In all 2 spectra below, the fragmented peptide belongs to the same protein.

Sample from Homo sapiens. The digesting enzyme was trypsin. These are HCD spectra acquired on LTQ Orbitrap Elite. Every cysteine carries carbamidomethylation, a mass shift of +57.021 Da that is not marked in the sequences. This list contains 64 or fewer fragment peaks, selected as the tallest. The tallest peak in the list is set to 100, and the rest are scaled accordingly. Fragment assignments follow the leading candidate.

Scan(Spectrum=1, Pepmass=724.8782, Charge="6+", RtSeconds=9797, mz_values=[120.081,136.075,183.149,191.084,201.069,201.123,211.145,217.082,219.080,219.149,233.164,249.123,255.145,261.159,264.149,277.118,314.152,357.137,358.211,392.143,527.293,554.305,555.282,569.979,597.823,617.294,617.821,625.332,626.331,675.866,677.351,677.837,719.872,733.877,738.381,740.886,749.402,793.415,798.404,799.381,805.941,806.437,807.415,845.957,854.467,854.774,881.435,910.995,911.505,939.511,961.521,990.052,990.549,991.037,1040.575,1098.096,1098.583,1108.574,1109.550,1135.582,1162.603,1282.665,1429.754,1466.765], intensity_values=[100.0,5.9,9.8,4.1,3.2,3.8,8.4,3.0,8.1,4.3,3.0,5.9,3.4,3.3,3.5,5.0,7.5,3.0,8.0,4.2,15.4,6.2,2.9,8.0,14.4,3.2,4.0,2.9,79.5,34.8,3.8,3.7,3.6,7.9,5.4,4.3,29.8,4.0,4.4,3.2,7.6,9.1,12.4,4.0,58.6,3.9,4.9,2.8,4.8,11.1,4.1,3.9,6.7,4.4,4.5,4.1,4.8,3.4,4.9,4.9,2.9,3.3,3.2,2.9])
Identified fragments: immonium F = 120.08, int LP-CO = 183.15, a2 = 191.08, b2-H2O = 201.07, int SL = 201.12, int LP = 211.15, int DT = 217.08, b2 = 219.08, int FL-CO = 233.16, int FE-CO = 249.12, y2-NH3 = 255.15, int FL = 261.16, y5++ = 264.15, int FE = 277.12, b3-H2O = 314.15, int PFL = 358.21, int FED = 392.14, y5 = 527.29, y10++ = 554.31, b10++ = 555.28, y16+++ = 569.98, y11++ = 597.82, y12-NH3++ = 617.82, y12++ = 626.33, y13++ = 675.87, b13++ = 733.88, y7 = 738.38, y14-NH3++ = 740.89, y14++ = 749.40, b14-H2O++ = 798.40, y15++ = 805.94, y15++ 13C = 806.44, b14++ = 807.42, y16-NH3++ = 845.96, y16++ = 854.47, y17++ = 911.00, y18++ = 939.51, y19++ = 990.05, y19++ 13C = 990.55, y20++ = 1040.58, y21++ = 1098.10, b10 = 1109.55, y22++ = 1162.60, b13 = 1466.77
Proposed peptide: MSLSSFSVNRPFLFFIFEDTTGLPLFVGSVRNPNPSAPR 0.99

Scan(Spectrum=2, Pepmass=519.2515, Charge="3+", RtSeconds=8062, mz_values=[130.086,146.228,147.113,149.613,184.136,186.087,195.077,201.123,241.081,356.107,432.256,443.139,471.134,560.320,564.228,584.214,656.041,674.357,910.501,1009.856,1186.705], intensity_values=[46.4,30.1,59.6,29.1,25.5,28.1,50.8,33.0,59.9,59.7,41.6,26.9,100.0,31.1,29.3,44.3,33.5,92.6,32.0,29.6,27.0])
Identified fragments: y1-NH3 = 130.09, y1 = 147.11, int AN = 186.09, b2 = 241.08, b3 = 356.11, y3 = 432.26, a4 = 443.14, b4 = 471.13, y4 = 560.32, b5 = 584.21, y5 = 674.36
Proposed peptide: [-17.0265]-QEDDLANINQWVK 0.99

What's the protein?
Alpha-2-antiplasmin (SERPINF2, P08697).

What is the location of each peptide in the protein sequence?
QEDDLANINQWVK (197-209), MSLSSFSVNRPFLFFIFEDTTGLPLFVGSVRNPNPSAPR (404-442).

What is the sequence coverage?
In residues: 52 of 491, or 11%.